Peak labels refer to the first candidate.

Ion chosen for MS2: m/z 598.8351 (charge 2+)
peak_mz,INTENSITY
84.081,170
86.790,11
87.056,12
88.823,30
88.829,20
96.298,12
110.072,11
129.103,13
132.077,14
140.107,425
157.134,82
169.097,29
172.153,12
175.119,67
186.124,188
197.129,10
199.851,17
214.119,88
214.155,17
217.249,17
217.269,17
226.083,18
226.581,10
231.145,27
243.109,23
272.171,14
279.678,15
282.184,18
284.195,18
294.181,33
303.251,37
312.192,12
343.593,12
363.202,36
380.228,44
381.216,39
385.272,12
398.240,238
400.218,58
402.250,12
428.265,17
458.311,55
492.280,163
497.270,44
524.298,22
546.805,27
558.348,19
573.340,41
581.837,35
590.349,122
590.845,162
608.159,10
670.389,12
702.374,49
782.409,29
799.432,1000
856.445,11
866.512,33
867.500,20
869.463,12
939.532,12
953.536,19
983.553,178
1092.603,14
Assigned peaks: 87.056 a1, 175.119 y1, 186.124 a2, 214.119 b2, 282.184 int(K[Propionyl]P), 284.195 int(VK[Propionyl]), 380.228 b3-H2O, 381.216 b3-NH3, 398.240 b3, 400.218 y6^2+, 458.311 y3, 492.280 y7^2+, 573.340 y4, 702.374 y5, 782.409 y6-NH3, 799.432 y6, 983.553 y7
Proposed sequence: NVK[Propionyl]PEDVK[Propionyl]R
How sure: probable
Chemical formula: C52H89N15O17
Matched intensity: 57%
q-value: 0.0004
From protein: Mitochondrial-processing peptidase subunit alpha (PMPCA, Q10713)
Protein positions: 471-479
Organism: Homo sapiens
Observed mass: 1195.656 Da
Order not shown by the fragments: N1-V2, V7-K8

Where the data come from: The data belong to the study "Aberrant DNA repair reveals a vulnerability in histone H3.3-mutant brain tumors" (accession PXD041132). The sample derives from Homo sapiens. Sample details: strain: U2OS; material: cells (histone gel bands from total extract). Cleaved with trypsin. Precursors were fragmented using HCD; instrument: Q Exactive HF.